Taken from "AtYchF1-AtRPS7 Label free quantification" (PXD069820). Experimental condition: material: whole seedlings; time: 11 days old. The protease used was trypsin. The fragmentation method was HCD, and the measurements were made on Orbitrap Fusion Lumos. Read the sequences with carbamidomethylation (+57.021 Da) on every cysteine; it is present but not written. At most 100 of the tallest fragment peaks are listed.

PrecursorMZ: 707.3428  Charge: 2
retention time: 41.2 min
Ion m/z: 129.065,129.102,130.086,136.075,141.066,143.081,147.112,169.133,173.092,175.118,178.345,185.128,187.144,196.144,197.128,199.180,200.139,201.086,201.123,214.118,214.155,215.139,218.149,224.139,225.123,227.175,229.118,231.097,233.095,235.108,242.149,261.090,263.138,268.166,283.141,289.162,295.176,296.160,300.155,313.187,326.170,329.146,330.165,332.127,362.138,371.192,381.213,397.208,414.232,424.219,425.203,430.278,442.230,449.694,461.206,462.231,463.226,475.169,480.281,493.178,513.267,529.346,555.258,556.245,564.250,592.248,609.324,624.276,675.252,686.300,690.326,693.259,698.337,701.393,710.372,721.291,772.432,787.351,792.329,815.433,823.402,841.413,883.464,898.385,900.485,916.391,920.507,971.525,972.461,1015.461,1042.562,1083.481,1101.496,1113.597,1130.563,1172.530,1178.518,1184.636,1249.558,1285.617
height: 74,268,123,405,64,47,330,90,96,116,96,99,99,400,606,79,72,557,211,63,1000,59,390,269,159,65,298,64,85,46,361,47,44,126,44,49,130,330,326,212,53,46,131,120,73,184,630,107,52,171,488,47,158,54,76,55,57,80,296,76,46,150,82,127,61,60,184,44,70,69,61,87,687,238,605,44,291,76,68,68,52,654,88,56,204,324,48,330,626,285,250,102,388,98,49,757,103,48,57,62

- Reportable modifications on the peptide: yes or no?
  No, none.

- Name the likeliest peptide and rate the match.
  QLAEMMTEVYAK - 0.99

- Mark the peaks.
  214.155 = a2; 1172.530 = y10; 698.337 = parent-18(2+); 841.413 = y7; 381.213 = y3; 972.461 = y8; 710.372 = y6; 201.086 = int. AE; 425.203 = b4-17; 136.075 = imm. Y; 218.149 = y2; 1101.496 = y9; 242.149 = b2; 296.160 = b3-17; 147.112 = y1; 916.391 = b8-18; 229.118 = int. EV; 480.281 = y4; 1015.461 = b9-18; 224.139 = b2-18; 129.102 = y1-18; 313.187 = b3; 201.123 = y2-17; 609.324 = y5; 424.219 = b4-18; 225.123 = b2-17; 442.230 = b4; 330.165 = int. TEV; 295.176 = b3-18; 556.245 = b5-17; 130.086 = y1-17; 332.127 = int. AEM; 1178.518 = b10-18; 1083.481 = y9-18; 185.128 = int. LA; 173.092 = int. AE-28; 233.095 = int. MT; 555.258 = b5-18; 493.178 = int. EMMT; 787.351 = b7-18; 461.206 = int. MTEV; 362.138 = int. MTE; 200.139 = y2-18; 686.300 = b6-18; 231.097 = int. TE; 1285.617 = y11; 1249.558 = b11-18; 823.402 = y7-18; 414.232 = a4; 261.090 = int. EM; 235.108 = int. YA; 263.138 = int. VY

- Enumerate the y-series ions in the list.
  y1, y2, y3, y4, y5, y6, y7, y8, y9, y10 and y11.

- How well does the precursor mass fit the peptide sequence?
  The calculated m/z equals 707.3413; accordingly, the error equals +2.2 ppm.

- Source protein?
  UDP-D-apiose/UDP-D-xylose synthase 1 (AXS1, Q9ZUY6), residues 300 to 311 (shared; other genes: 3).

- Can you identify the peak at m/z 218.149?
  m/z: 218.149 | Ion: y2 | Description: the last 2 residues (AK), charge 1+